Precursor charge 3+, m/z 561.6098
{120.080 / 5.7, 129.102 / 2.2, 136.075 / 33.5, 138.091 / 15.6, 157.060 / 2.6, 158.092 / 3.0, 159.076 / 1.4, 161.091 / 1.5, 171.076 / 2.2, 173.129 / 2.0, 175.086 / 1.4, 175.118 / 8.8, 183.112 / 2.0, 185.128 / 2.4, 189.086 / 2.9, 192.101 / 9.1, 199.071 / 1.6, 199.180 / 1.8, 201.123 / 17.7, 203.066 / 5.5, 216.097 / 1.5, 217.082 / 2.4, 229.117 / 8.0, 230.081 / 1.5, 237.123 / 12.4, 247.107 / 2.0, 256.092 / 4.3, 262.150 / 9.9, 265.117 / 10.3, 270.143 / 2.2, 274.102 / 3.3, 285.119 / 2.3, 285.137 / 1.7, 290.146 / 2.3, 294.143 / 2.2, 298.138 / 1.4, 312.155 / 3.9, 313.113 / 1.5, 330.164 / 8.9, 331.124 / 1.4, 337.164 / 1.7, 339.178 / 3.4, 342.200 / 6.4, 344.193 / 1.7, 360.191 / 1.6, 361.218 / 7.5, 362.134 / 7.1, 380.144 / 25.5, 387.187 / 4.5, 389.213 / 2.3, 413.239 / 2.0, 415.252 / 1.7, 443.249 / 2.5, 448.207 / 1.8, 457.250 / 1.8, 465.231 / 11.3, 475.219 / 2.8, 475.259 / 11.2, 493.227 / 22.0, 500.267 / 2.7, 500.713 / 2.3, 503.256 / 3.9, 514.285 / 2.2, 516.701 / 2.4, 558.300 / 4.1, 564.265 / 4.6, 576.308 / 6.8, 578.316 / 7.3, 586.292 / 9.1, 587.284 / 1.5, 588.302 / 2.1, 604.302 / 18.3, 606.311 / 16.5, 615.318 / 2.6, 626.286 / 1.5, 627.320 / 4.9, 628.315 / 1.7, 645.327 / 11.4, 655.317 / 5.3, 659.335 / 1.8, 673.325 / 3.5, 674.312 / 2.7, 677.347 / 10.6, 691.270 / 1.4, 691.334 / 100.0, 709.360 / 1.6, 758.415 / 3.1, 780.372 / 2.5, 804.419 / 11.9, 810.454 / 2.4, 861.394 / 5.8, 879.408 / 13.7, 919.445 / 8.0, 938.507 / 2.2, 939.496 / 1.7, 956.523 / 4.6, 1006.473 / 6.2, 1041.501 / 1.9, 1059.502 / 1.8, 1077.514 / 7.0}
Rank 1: YTDLIASDIST(+27.99)NVSR
ID confidence: 65%
Alternative assignments: YTDLIASDIS(+27.99)TNVSR (confidence 20%)
The fragments leave the site open.
Protein match: Uncharacterized protein (NVIE_016740, A0A060HS03) | Protein positions: 809-823 | Taxon: Nitrososphaera viennensis | Measured neutral mass: 1681.808 Da
Fragment assignments (top candidate):
ion	m/z
immonium Y	136.075
y(1)-17	158.092
AS internal	159.076
IS-28 internal	173.129
y(1)	175.118
IS-18 internal	183.112
IA internal	185.128
TD-28 internal	189.086
TD-18 internal	199.071
IS internal	201.123
SD internal	203.066
TD internal	217.082
DL internal	229.117
a(2)	237.123
b(2)-18	247.107
ASD-18 internal	256.092
y(2)	262.150
b(2)	265.117
ASD internal	274.102
y(5)-17^2+	294.143
TDL-18 internal	312.155
ST(+27.99)N-18 internal	313.113
TDL internal	330.164
ST(+27.99)N internal	331.124
y(6)-18^2+	337.164
DLI internal	342.200
y(3)-17	344.193
y(3)	361.218
b(3)-18	362.134
b(3)	380.144
IASD internal	387.187
DLIA internal	413.239
TDLI internal	443.249
y(4)-18	457.250
a(4)	465.231
b(4)-18	475.219
y(4)	475.259
b(4)	493.227
a(5)	578.316
y(5)-18	586.292
b(5)-18	588.302
y(5)	604.302
b(5)	606.311
b(6)-18	659.335
y(6)-18	673.325
y(6)-17	674.312
b(6)	677.347
y(6)	691.334
y(7)	804.419
b(8)-18	861.394
b(8)	879.408
y(8)	919.445
y(9)	1006.473
y(10)-18	1059.502
y(10)	1077.514

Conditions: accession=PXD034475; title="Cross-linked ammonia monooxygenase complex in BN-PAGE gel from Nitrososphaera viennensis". Derived from Nitrososphaera viennensis EN76. Membranes from ultracentrifugation, DDM extraction, BN-PAGE; AMO band cut and cross-linked in-gel with DSSO, trypsin digestion; nano-LC (UltiMate 3000 RSLC) on Q Exactive HF-X, with or without FAIMS at CV -40/-55/-70 V. Recorded for this sample: strain: EN76; material: membrane protein complex (ammonia monooxygenase band); treatment: DSSO cross-linking; medium: freshwater medium with ammonium chloride and pyruvate, continuous culture; extract: DDM membrane extract, BN-PAGE band 7. The protease used was trypsin. Fragmented by HCD.